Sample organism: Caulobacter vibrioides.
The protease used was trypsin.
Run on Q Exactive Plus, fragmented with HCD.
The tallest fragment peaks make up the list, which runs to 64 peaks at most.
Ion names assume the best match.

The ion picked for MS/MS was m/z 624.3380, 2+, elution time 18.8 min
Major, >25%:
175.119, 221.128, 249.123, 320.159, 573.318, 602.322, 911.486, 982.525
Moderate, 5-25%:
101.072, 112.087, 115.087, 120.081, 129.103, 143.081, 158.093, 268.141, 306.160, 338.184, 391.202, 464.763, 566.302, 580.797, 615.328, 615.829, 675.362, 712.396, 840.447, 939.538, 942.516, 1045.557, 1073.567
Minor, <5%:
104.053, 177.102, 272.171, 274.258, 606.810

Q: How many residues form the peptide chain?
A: Residue count: 11.

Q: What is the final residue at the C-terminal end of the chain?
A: The residue is arginine (R).

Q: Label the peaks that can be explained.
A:
  175.119 y1 +R
  306.160 y2 +M
  573.318 y5 +PVA
  464.763 y8^2+ +AQR
  249.123 b2 +TF
  320.159 b3 +A
  391.202 b4 +A
  675.362 b6 +QR
  338.184 b6^2+
  942.516 b9 +PVA
  1073.567 b10 +M
  158.093 y1-NH3
  712.396 y6-NH3
  840.447 y7-NH3
  911.486 y8-NH3
  982.525 y9-NH3
  221.128 a2
  615.328 prec-H2O^2+
  615.829 prec-NH3^2+
  115.087 internal AA-CO
  143.081 internal AA
  101.072 imm(Q)
  104.053 imm(M)
  112.087 imm(R-NH3)
  120.081 imm(F)

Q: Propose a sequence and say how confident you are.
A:
  TFAAQRPVAMR (confidence 0.99)

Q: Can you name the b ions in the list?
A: b2, b3, b4, b6, b9 and b10.